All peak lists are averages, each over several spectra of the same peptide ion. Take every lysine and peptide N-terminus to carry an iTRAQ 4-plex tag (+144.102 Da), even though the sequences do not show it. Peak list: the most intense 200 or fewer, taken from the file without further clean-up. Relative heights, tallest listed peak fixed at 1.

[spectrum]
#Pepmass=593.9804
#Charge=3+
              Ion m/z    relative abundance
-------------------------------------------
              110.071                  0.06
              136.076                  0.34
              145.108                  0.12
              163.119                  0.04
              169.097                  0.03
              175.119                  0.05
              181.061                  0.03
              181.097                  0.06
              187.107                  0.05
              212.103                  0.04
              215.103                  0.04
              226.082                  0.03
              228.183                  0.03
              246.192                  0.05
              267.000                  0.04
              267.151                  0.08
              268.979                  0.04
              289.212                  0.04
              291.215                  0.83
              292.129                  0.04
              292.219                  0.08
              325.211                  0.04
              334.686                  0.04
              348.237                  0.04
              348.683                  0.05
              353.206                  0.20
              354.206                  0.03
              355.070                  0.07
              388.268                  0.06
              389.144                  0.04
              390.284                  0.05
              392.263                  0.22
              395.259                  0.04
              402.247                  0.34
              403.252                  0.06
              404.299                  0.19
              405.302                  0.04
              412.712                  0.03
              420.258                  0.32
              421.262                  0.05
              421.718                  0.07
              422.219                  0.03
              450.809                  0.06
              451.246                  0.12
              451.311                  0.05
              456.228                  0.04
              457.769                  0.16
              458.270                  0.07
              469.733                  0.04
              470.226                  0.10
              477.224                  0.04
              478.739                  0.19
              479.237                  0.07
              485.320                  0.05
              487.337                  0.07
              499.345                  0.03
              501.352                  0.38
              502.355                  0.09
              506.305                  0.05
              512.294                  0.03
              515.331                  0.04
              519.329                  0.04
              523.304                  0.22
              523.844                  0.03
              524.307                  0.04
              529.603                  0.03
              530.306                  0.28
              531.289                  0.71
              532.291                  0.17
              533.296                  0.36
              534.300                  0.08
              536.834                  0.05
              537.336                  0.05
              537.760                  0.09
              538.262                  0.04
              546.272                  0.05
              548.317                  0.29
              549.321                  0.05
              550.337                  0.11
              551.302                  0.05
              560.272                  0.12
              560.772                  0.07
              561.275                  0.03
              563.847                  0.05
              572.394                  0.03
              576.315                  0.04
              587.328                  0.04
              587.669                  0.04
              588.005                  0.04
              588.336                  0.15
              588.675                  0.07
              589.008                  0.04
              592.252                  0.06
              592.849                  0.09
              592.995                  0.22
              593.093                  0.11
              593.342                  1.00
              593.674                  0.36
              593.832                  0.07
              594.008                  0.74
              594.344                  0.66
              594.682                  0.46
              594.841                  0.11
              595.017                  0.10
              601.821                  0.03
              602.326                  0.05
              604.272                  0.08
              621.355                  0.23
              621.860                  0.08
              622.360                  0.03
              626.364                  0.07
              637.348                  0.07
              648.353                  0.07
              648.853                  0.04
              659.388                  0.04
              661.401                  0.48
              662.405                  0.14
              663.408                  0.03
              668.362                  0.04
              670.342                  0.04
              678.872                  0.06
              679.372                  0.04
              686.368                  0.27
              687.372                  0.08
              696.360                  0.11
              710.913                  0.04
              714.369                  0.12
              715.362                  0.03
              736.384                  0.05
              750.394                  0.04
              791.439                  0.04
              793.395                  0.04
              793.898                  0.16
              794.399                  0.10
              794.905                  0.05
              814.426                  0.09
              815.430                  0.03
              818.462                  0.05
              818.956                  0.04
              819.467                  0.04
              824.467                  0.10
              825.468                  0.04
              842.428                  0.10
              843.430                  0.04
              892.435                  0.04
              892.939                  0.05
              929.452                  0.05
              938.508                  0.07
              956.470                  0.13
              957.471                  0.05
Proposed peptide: AHPTYQNYLQEK
Estimated probability: 99%
Next best: nothing close
Modifications: only the fixed ones; Elemental formula: C75[13C]6H122N20[15N]2O23; Share of listed intensity explained: 45%; Cleavages seen: 9 of 11; Order not shown by the fragments: A1-H2, P3-T4
Labelled peaks: 291.215: y1; 420.258: y2; 548.317: y3; 661.401: y4; 824.467: y5; 938.508: y6; 353.206: b2; 551.302: b4; 714.369: b5; 842.428: b6; 421.718: b6^2; 956.470: b7; 478.739: b7^2; 560.272: b8^2; 402.247: y2-H2O; 530.306: y3-H2O; 531.289: y3-NH3; 533.296: b4-H2O; 267.151: b4-H2O^2; 696.360: b5-H2O; 348.683: b5-H2O^2; 412.712: b6-H2O^2; 469.733: b7-H2O^2; 470.226: b7-NH3^2; 325.211: a2; 523.304: a4; 686.368: a5; 814.426: a6; 292.129: internal YQ; 604.272: internal PTYQN; 110.071: imm(H); 136.076: imm(Y); 145.108: intact tag; 292.219: y1+i; 354.206: b2+i; 403.252: y2-H2O+i; 421.262: y2+i; 422.219: b6^2+i; 479.237: b7^2+i; 524.307: a4+i; 532.291: y3-NH3+i; 534.300: b4-H2O+i; 549.321: y3+i; 560.772: b8^2+i; 561.275: b8^2+2i; 662.405: y4+i; 663.408: y4+2i; 687.372: a5+i; 715.362: b5+i; 815.430: a6+i; 825.468: y5+i; 843.430: b6+i; 957.471: b7+i

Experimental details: The sample was prepared from Plasmodium falciparum. Fragmentation type: HCD.